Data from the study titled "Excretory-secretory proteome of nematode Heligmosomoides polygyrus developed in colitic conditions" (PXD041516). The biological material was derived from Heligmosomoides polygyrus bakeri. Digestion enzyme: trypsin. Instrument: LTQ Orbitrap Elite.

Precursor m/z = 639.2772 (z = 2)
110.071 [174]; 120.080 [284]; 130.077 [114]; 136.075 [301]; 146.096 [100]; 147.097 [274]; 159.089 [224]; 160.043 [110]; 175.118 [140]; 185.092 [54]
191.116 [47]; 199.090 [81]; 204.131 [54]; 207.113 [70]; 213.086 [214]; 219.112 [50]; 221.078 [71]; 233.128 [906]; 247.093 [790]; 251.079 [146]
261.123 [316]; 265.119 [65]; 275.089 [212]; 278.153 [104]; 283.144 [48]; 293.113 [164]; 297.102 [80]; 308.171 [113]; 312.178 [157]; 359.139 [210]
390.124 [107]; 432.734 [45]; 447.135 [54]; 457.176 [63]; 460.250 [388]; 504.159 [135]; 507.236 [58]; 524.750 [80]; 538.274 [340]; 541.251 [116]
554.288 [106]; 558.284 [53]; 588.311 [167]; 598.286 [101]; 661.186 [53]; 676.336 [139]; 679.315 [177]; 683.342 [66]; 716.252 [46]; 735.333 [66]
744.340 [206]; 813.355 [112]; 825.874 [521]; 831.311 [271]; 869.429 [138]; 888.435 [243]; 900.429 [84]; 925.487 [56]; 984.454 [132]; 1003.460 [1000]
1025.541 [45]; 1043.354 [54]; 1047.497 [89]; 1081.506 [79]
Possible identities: {"[+26.0157]-C[+45.9877]VDGGWQPTSR": "probable, 85%"}
Calculated mass: 1276.5329 Da; Explained intensity: 28%; Source protein: Sushi domain-containing protein (HPBE_LOCUS13571, A0A183FY74); Protein's organism: Heligmosomoides polygyrus; Stretches of unproven order: C1-V2, P8-S10
What each peak is: 1003.460 [y9]; 247.093 [a2]; 460.250 [y4]; 888.435 [y8]; 275.089 [b2]; 588.311 [y5]; 175.118 [y1]; 504.159 [b5]; 447.135 [b4]